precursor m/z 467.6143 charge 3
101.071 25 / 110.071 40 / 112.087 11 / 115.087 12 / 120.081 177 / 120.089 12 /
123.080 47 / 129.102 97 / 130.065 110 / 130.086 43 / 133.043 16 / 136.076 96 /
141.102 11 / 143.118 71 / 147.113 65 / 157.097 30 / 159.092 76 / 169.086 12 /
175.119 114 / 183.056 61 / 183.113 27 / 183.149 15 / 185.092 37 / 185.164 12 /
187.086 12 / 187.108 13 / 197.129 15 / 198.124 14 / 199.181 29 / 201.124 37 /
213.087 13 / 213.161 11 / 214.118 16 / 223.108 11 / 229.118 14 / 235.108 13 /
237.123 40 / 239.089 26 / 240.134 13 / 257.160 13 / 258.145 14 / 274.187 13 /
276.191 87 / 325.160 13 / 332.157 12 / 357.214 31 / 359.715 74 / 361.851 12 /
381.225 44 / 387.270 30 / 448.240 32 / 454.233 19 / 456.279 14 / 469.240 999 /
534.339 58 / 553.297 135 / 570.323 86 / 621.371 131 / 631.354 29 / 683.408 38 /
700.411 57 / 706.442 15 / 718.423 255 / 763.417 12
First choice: KQ[Deamidated]VVNIPSFIVR
Probability: 0.99
Molecular formula: C65H109N17O17
Calculated monoisotopic mass: 1399.8187 Da
Protein: Small ribosomal subunit protein uS4 (RPS9, P46781)
Protein's organism: Homo sapiens
Precursor neutral mass: 1399.821 Da
Fragment assignments: {"175.119": "y1 +R", "274.187": "y2 +V", "387.270": "y3 +I", "534.339": "y4 +F", "621.371": "y5 +S", "718.423": "y6 +P", "359.715": "y6²⁺", "258.145": "b2 +KQ[Deamidated]", "357.214": "b3 +V", "456.279": "b4 +V", "570.323": "b5 +N", "683.408": "b6 +I", "257.160": "y2-NH3", "700.411": "y6-H2O", "240.134": "b2-H2O", "553.297": "b5-NH3", "332.157": "internal-PSF", "112.087": "immonium R-NH3", "120.081": "immonium F"}

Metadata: Sample from Homo sapiens. Sample details: strain: primary erythroid progenitor (CFU-E) cells; material: whole cell lysate; clinical group: healthy donor; treatment: unstimulated, growth factor deprived; method: label-free LC-MS/MS, Q Exactive. Protein digestion was performed with trypsin. The peptide ions were fragmented by HCD.